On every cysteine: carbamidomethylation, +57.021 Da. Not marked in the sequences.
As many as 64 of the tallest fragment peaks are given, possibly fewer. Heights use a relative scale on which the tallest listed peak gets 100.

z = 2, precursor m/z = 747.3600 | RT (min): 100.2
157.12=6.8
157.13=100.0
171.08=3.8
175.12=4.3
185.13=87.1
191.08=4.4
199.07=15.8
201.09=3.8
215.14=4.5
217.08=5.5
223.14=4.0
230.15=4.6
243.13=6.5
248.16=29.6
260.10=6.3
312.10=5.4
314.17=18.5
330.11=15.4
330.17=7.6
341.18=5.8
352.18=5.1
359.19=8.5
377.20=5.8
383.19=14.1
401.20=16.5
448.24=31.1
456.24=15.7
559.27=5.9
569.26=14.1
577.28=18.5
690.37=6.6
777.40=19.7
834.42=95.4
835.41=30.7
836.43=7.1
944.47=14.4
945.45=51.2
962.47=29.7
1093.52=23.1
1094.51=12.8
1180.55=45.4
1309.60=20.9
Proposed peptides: no peptide assigned

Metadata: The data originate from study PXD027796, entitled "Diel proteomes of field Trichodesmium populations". The sample: organism: Trichodesmium; material: colonies of mixed morphology; setting: open ocean surface, subtropical Atlantic; extract: SDS protein extract, tryptic digest. Protein cleavage by trypsin. Instrument of acquisition: Q Exactive HF.